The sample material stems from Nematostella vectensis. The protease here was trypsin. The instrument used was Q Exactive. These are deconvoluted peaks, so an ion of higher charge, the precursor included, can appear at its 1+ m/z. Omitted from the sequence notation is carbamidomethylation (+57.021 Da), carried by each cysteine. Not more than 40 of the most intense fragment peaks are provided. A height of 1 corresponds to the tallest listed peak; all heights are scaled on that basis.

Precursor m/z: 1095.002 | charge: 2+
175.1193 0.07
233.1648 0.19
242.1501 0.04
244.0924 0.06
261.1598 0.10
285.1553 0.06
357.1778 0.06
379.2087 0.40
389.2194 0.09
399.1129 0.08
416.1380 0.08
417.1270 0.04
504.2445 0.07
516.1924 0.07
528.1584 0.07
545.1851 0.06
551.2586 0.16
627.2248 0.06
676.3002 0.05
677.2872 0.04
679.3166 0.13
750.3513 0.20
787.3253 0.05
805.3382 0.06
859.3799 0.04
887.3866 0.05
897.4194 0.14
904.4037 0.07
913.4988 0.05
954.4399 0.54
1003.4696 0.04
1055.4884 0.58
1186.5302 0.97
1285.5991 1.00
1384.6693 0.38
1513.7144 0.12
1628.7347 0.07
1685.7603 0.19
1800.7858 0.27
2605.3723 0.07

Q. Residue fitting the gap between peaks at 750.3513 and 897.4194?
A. The distance between the peaks is 147.0681, which fits the residue mass of phenylalanine (F), 147.0684.

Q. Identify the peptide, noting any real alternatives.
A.
  FLQDGDEVVMTGFAQGDGFR, 99%

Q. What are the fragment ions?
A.
175.12,y1
233.16,a2
242.15,internal-LQ
244.09,internal-QD
261.16,b2
357.18,internal-LQD
379.21,y3
389.22,b3
416.14,internal-QDGD
417.13,internal-DGDE
504.24,b4
551.26,y5
676.30,b6
679.32,y6
750.35,y7
787.33,b7-H2O
805.34,b7
887.39,b8-NH3
897.42,y8
904.40,b8
954.44,y9
1003.47,b9
1055.49,y10
1186.53,y11
1285.60,y12
1384.67,y13
1513.71,y14
1628.73,y15
1685.76,y16
1800.79,y17

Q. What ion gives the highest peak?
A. Peak m/z 1285.5991 -> y12: the last 12 residues (VMTGFAQGDGFR), charge 1+.